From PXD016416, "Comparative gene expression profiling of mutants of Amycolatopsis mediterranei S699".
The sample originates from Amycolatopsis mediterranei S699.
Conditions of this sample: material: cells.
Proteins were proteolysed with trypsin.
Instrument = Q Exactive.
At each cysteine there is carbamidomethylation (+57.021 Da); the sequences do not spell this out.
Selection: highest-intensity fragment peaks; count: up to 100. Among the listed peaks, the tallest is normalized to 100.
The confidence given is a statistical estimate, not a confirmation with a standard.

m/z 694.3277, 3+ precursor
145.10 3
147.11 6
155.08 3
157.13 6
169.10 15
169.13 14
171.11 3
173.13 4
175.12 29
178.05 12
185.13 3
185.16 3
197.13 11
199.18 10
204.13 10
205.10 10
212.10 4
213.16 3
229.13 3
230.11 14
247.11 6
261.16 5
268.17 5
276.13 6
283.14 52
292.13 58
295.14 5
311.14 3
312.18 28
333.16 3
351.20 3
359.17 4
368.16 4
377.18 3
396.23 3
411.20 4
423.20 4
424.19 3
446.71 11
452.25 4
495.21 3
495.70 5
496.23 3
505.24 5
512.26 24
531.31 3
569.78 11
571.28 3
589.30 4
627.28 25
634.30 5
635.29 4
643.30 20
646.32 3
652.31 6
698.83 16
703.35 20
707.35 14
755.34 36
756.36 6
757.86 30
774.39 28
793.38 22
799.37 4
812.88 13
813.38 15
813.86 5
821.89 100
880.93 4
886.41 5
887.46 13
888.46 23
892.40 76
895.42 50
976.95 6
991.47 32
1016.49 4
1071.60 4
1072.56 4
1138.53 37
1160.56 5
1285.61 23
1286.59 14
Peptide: GAYFGATQFFVHQDAEHR [99%]
PTMs: none; Error: +3.0 ppm; Bond coverage: 15 of 17; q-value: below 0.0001; Taxon: Amycolatopsis mediterranei; Order taken from the database: G1-A2, A15-E16
Labelled peaks:
- y1+, 175.12
- y2+, 312.18
- y4+, 512.26
- y5+, 627.28
- y6+, 755.34
- y7+, 892.40
- y7++, 446.71
- y8+, 991.47
- y8++, 496.23
- y9+, 1138.53
- y9++, 569.78
- y10+, 1285.61
- y10++, 643.30
- y11++, 707.35
- y12++, 757.86
- y13++, 793.38
- y14++, 821.89
- y15++, 895.42
- y16++, 976.95
- b3+, 292.13
- y3-NH3+, 424.19
- y10-H2O++, 634.30
- y11-NH3++, 698.83
- y14-H2O++, 812.88
- y14-NH3++, 813.38
- y15-H2O++, 886.41
- internal-FG, 205.10
- internal-TQ-H2O, 212.10
- internal-TQ, 230.11
- internal-QF, 276.13
- internal-YF-CO, 283.14
- internal-FF, 295.14
- internal-YF, 311.14
- internal-TQF-H2O, 359.17
- internal-YFG, 368.16
- internal-TQF, 377.18